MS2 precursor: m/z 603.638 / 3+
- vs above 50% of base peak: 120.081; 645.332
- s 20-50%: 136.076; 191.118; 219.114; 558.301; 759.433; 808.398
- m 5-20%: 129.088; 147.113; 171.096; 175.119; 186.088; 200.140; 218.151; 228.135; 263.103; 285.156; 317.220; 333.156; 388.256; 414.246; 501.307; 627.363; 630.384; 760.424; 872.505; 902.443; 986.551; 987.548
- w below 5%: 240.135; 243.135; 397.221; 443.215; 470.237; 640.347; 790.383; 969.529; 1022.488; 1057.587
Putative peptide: GQQGVAVFDVYSGSPAAR
ID confidence: 99%
Explained intensity: 56%; Bond coverage: 10 of 17; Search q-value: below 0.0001; Protein match: Serine protease (BruAb1_1212, Q57CT4); Position in protein: 406-423; Taxon: Brucella abortus; Precursor neutral mass: 1807.892 Da
Peak labels: 120.081 is F immonium | 136.076 is Y immonium | 175.119 is y1 | 186.088 is b2 | 228.135 is internal GVA | 240.135 is internal PAA | 263.103 is internal FD | 285.156 is internal QGV | 397.221 is y4-NH3 | 414.246 is y4 | 470.237 is b5 | 558.301 is y6 | 640.347 is b7 | 645.332 is y7 | 790.383 is y8-H2O | 808.398 is y8 | 902.443 is b9 | 1022.488 is y10

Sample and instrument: Sample from Brucella abortus. Sample details: strain: 104-M; material: cells. Enzyme: trypsin. MS used: Q Exactive.